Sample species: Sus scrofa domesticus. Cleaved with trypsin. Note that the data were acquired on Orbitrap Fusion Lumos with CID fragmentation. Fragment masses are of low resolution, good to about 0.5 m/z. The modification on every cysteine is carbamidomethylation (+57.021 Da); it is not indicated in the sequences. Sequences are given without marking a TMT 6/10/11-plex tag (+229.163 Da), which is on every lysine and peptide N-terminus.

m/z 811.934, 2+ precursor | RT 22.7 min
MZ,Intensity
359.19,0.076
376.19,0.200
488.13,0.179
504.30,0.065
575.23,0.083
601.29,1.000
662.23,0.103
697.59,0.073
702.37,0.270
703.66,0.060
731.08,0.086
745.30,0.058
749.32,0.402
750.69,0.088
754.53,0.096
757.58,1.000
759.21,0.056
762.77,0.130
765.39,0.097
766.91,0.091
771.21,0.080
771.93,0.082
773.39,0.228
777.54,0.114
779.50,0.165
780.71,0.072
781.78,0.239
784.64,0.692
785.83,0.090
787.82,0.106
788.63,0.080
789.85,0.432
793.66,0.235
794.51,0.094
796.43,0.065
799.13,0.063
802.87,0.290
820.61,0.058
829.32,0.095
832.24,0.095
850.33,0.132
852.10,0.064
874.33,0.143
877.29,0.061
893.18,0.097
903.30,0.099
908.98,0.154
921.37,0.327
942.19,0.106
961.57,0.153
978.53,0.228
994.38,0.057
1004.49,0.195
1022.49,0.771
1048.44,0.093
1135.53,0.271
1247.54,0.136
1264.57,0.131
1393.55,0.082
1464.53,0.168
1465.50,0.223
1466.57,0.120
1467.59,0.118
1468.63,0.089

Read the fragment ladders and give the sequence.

The precursor ion (m/z 811.934, charge 2+) has a neutral mass of 1621.853 Da.

y ladder, starting at 19.018 for water plus a proton, read from the C-terminus:
y1 376.19: +357.17 = K(+229.16)
y2 504.30: +128.11 = Q
y3 601.29: +96.99 = P
y4 702.37: +101.08 = T
y5 773.39: +71.02 = A
y6 874.33: +100.94 = T
y7 961.57: +87.24 = S
y8 1048.44: +86.87 = S
y9 1135.53: +87.09 = S
y10 1264.57: +129.04 = E
Intact peptide (MH+) less the final y ion: 358.29 = E with the terminal +229.16

b series, read from the N-terminus, starting from a proton (1.007):
b2 488.13: +487.12 = a mass that would fit E + E, after taking off the terminal +229.16
b3 575.23: +87.10 = S
b4 662.23: +87.00 = S
b5 749.32: +87.09 = S
b6 850.33: +101.01 = T
b7 921.37: +71.04 = A
b8 1022.49: +101.12 = T
b10 1247.54: +225.05 = a gap that fits P + Q (order open)
Subtract the last b ion from the whole peptide (MH+, less water): 357.31 = K(+229.16)

Match: EESSSTATPQK, calculated mass 1621.856 Da.

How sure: high, 99%
Annotation: 376.19 = y1; 488.13 = b2; 504.30 = y2; 575.23 = b3; 601.29 = y3; 662.23 = b4; 702.37 = y4; 749.32 = b5; 773.39 = y5; 802.87 = p-H2O^2; 832.24 = b6-H2O; 850.33 = b6; 874.33 = y6; 903.30 = b7-H2O; 921.37 = b7; 961.57 = y7; 994.38 = a8; 1004.49 = b8-H2O; 1022.49 = b8; 1048.44 = y8; 1135.53 = y9; 1247.54 = b10; 1264.57 = y10